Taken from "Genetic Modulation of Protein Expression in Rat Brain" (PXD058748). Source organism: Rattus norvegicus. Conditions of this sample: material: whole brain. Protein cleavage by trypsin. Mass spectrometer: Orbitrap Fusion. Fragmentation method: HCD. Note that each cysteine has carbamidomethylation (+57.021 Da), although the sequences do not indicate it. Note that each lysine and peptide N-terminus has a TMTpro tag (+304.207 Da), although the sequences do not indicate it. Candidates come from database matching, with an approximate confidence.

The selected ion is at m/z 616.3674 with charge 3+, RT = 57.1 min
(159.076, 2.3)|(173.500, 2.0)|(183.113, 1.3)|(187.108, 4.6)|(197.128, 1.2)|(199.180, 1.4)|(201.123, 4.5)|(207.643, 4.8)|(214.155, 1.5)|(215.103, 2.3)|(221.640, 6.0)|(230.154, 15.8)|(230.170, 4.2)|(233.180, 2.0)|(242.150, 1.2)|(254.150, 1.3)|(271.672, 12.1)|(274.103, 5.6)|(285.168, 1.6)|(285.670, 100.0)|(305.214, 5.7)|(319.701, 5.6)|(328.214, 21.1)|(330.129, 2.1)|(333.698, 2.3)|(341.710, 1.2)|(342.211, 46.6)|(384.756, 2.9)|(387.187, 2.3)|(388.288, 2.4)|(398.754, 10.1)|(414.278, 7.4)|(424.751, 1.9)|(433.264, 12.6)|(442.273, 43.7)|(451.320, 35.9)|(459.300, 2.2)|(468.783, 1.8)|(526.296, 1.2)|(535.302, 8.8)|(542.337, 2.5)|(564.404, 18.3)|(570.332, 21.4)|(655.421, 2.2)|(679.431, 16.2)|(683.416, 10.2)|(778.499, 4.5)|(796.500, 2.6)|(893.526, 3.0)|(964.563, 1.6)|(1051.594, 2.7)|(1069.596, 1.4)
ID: HQLEDVTGVLK
Confidence in the match: 0.90
Alternatives: -
Theoretical neutral mass: 1846.0809 Da
Matched intensity: 67%
Bond coverage: 5 of 10
Protein match: ArfGAP with RhoGAP domain, ankyrin repeat and PH domain 2 (Arap2, A0ABK0LIB6)
Protein's organism: Rattus norvegicus
What each peak is: 159.08: int(TG) | 183.11: int(VT-H2O) | 187.11: int(DV-CO) | 201.12: int(VT) | 214.16: int(QL-CO) | 215.10: int(DV) | 221.64: b1++ | 242.15: int(QL) | 285.67: b2++ | 305.21: tag ion | 333.70: b3-NH3++ | 342.21: b3++ | 414.28: a1 | 442.27: b1 | 451.32: y1 | 542.34: a2 | 564.40: y2 | 570.33: b2 | 655.42: a3 | 683.42: b3